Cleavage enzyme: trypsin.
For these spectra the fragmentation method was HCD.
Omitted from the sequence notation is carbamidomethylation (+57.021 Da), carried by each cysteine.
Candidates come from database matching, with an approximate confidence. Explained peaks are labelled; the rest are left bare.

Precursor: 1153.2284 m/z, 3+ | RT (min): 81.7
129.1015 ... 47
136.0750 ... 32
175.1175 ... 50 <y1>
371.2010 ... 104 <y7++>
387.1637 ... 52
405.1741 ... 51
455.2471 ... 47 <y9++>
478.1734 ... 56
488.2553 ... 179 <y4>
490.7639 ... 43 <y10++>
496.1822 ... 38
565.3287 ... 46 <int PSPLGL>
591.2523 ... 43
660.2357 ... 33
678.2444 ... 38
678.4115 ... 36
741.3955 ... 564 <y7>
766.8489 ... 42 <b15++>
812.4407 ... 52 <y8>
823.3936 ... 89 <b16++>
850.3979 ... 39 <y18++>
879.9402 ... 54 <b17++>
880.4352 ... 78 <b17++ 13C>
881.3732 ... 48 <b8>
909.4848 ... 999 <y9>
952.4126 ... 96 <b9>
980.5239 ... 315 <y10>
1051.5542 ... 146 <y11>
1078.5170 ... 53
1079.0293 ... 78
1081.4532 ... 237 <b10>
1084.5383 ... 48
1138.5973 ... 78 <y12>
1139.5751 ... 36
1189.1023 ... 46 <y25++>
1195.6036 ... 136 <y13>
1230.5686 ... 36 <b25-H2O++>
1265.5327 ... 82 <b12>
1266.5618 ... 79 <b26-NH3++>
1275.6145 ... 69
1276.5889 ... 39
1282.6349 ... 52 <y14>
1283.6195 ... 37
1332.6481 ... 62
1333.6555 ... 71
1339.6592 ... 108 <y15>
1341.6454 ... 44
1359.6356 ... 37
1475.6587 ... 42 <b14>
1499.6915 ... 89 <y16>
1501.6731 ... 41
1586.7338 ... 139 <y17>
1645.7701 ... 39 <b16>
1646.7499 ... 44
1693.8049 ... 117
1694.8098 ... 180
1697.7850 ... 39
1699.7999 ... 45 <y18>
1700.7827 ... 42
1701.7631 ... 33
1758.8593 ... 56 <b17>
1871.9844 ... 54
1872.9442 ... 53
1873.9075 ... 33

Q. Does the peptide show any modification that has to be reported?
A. Modifications to report: none.

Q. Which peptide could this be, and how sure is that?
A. TKFCTGGEAEPSPLGLLLSCGSGSAAPAPGVGQQR, confident